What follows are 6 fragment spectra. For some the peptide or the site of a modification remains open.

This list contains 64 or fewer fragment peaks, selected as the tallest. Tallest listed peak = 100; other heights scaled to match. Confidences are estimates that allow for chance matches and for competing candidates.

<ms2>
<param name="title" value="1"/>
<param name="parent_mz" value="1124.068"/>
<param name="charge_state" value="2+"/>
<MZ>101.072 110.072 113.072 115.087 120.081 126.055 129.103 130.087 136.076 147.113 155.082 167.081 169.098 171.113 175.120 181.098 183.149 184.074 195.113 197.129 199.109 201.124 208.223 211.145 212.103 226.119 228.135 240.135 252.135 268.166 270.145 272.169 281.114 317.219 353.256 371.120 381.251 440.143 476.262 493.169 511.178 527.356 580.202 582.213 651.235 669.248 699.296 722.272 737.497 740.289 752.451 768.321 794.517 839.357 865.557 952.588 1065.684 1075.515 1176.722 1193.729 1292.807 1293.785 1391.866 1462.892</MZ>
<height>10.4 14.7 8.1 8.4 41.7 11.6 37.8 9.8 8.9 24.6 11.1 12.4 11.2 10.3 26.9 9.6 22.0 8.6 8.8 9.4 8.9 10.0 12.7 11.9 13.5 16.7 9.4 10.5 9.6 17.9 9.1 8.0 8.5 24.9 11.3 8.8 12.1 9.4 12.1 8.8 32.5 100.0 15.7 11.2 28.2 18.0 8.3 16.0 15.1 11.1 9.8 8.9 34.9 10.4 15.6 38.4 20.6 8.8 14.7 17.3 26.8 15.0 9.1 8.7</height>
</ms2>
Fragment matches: immonium Q at 101.072, y1-18 at 129.103, y1-17 at 130.087, y1 at 147.113, int(AGP) at 226.119, int(GPL) at 268.166, y3 at 317.219, int(LPLG) at 381.251, y5 at 527.356, y7 at 737.497, y8 at 794.517, y9 at 865.557, y10 at 952.588, y11 at 1065.684, y12 at 1193.729, y13 at 1292.807, y14 at 1391.866, y15 at 1462.892
Best match: ASS(+79.97)DGEGTAVVQLSAGPLPLGLK
Confidence in the match: 45%
Competing matches: AS(+79.97)SDGEGTAVVQLSAGPLPLGLK [30%]; ASSDGEGT(+79.97)AVVQLSAGPLPLGLK [25%]

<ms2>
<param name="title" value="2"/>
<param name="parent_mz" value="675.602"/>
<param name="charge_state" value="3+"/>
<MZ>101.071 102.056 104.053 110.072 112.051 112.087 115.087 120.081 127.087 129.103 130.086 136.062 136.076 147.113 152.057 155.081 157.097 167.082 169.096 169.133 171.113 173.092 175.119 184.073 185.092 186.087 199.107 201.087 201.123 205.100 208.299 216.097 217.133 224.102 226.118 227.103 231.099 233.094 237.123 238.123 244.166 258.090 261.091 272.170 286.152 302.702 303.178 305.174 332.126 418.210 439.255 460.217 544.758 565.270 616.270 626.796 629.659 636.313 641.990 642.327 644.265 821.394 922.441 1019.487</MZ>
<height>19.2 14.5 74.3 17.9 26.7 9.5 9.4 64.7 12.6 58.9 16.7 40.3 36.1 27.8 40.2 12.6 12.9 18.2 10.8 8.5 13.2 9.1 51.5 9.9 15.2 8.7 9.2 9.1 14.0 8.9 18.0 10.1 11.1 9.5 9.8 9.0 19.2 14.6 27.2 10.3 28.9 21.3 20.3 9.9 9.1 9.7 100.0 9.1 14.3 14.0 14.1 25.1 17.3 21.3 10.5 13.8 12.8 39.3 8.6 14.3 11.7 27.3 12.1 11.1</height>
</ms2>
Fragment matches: immonium Q at 101.071, immonium E at 102.056, immonium M at 104.053, immonium R-17 at 112.087, immonium F at 120.081, y1 at 175.119, b3-18 at 258.090, y2-17 at 286.152, y2 at 303.178, int(MEA) at 332.126, y3 at 418.210, y10-98^2 at 544.758, y4 at 565.270, y5 at 636.313, y7 at 821.394, y8 at 922.441, y9 at 1019.487
Best match: GSMEAMTMS(+79.97)PTGQAFDQR
Confidence in the match: 95%
Modified residues: phosphorylation on S9
Molecular formula: C78H126N23O32PS3
Cleavages seen: 8 of 17

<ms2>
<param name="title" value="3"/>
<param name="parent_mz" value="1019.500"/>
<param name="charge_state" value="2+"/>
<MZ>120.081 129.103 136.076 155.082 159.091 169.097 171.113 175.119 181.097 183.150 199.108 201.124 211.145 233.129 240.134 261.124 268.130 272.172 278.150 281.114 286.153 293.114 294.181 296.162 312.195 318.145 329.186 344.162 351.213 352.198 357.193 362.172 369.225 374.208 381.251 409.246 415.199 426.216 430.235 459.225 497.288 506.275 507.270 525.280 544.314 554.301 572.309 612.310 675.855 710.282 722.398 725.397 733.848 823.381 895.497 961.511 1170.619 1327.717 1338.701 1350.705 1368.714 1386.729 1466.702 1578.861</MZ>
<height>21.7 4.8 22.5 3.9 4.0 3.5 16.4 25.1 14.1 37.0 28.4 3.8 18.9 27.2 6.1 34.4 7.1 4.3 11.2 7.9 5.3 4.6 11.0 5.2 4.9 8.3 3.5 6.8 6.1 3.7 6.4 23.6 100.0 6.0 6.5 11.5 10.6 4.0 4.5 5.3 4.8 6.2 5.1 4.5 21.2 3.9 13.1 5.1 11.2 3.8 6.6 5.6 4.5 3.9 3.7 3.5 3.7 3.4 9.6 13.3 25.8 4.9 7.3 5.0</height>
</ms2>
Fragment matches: immonium Y at 136.076, int(GI) at 171.113, y1 at 175.119, int(PT-18) at 181.097, int(PI-28) at 183.150, int(PT) at 199.108, int(LS) at 201.124, int(PI) at 211.145, a2 at 233.129, b2 at 261.124, y2 at 272.172, int(PTP-18) at 278.150, int(TPI-18) at 294.181, int(PTP) at 296.162, int(TPI) at 312.195, b3-18 at 344.162, y3-18 at 351.213, y3-17 at 352.198, b3 at 362.172, y3 at 369.225, int(PTPI) at 409.246, b4 at 459.225, y5-98 at 525.280, a5 at 544.314, b5-18 at 554.301, b5 at 572.309, y6-98 at 612.310, y6 at 710.282, y7-98 at 725.397, y14^2 at 733.848, y9-98 at 895.497, y12-98 at 1170.619, y14-98 at 1368.714, y14 at 1466.702, y16-98 at 1578.861
Best match: YPTPIPTSSTGILSSS(+79.97)PPR
Confidence in the match: 90%
Competing matches: YPTPIPTSSTGILSS(+79.97)SPPR [5%]
Modified residues: phosphorylation on S16
Molecular formula: C87H141N22O32P
Cleavages seen: 8 of 18

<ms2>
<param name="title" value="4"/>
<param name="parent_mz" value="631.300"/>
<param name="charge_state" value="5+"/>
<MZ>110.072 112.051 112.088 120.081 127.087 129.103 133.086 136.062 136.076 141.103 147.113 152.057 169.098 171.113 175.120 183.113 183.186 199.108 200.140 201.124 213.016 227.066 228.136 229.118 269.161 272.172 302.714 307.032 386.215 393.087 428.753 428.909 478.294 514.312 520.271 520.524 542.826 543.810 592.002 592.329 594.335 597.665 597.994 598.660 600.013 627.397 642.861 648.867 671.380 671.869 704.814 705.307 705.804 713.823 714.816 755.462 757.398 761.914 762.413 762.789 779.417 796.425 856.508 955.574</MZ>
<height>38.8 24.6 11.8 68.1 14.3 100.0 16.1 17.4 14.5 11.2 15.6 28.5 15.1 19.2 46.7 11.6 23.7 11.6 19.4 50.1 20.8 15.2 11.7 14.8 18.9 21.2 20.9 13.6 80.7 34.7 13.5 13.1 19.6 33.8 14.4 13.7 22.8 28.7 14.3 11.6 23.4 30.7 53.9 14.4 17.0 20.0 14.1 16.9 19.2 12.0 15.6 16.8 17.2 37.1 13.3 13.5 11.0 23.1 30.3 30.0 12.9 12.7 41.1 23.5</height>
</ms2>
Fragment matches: -
Best match: unassigned

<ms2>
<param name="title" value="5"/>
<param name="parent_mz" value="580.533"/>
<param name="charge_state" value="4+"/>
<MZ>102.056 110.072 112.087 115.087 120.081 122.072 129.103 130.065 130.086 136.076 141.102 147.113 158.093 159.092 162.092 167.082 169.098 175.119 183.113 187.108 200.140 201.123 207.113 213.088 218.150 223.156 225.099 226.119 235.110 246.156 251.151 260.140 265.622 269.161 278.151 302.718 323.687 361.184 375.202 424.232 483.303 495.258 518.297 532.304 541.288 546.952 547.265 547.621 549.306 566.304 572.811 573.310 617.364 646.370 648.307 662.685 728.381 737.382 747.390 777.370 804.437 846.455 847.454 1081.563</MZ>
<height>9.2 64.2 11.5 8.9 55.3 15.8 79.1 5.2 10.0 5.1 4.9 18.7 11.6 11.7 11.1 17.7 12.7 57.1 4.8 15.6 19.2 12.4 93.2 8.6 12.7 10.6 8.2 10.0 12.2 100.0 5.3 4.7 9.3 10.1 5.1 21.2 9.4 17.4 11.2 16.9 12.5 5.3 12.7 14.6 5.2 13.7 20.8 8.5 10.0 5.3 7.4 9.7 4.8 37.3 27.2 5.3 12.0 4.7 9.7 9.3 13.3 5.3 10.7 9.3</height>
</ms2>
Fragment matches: -
Best match: no peptide assigned

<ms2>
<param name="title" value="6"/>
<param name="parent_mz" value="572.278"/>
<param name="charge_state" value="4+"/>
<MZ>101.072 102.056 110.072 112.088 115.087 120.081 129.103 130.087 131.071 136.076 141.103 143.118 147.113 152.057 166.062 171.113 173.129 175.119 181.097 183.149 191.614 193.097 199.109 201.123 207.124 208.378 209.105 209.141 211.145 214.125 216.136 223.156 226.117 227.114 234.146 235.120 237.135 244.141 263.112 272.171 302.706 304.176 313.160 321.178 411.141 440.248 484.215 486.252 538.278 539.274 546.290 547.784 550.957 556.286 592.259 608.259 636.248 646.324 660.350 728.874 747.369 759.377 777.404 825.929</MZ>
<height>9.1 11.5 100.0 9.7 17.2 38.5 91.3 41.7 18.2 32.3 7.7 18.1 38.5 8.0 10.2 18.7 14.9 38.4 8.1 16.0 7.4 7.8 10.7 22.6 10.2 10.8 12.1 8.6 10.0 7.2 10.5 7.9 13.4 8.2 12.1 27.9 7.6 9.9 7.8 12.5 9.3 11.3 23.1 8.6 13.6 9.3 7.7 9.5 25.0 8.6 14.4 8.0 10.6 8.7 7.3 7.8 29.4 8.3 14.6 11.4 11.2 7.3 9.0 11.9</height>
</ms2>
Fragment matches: immonium Q at 101.072, immonium E at 102.056, immonium H at 110.072, immonium R-17 at 112.088, y1-18 at 129.103, y1-17 at 130.087, y1 at 147.113, int(LS-28) at 173.129, int(LS) at 201.123, int(PH-28) at 207.124, int(HV-28) at 209.141, y2-18 at 216.136, int(PQ) at 226.117, b2-17 at 227.114, y2 at 234.146, int(PH) at 235.120, int(HV) at 237.135, b2 at 244.141, b3-98 at 313.160, y3 at 321.178, b3 at 411.141, y8^2 at 440.248, b8^2 at 484.215, y13^3 at 486.252, b5-98 at 538.278, b5-98 M+1 at 539.274, y10^2 at 546.290, precursor-98^4 at 547.784, y15^3 at 550.957, a5 at 608.259, b5 at 636.248, y12^2 at 660.350, y13^2 at 728.874, y14^2 at 777.404, y15^2 at 825.929
Best match: SRS(+79.97)PQPPHVEPDRTSTLSSK
Confidence in the match: 95%
Modified residues: phosphorylation on S3
Molecular formula: C92H153N30O36P
Cleavages seen: 11 of 19

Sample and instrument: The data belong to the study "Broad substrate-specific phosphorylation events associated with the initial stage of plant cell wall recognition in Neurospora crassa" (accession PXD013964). The specimen is from Neurospora crassa. The spectra were recorded on Q Exactive.